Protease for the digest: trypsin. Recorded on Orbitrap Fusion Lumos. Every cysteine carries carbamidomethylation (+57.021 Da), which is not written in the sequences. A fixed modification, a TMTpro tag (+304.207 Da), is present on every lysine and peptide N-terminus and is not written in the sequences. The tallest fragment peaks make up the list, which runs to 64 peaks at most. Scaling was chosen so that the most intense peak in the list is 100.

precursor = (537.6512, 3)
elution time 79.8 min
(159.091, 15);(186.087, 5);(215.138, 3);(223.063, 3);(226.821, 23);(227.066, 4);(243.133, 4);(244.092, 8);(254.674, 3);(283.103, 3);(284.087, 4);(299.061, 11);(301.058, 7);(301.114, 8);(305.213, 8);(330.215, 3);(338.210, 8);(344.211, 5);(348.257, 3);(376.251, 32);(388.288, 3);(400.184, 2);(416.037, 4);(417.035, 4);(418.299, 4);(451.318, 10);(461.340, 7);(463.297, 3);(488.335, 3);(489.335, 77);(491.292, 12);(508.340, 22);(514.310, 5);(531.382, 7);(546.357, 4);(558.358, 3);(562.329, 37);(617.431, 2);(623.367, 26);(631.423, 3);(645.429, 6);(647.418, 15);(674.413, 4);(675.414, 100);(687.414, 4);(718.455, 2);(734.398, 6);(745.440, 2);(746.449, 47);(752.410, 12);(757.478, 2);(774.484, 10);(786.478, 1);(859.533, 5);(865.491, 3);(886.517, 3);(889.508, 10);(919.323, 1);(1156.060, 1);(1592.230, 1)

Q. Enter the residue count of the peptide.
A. Its length is 9 residues.

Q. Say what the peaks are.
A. 451.318: y(1), 508.340: y(2), 254.674: y(2)++, 623.367: y(3), 752.410: y(4), 865.491: y(5), 491.292: b(1), 562.329: b(2), 675.414: b(3), 746.449: b(4), 859.533: b(5), 734.398: y(4)-H2O, 463.297: a(1), 647.418: a(3), 718.455: a(4), 215.138: internal-LE-CO, 243.133: internal-LE, 159.091: imm(W), 305.213: whole tag

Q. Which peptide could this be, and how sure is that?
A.
* WALALEDGK (confidence 0.99)

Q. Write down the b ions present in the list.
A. b1, b2, b3, b4 and b5.

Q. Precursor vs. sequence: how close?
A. The theoretical value, m/z 537.6514, yields a relative error of -0.4 ppm.

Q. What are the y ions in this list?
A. y1, y2, y3, y4 and y5.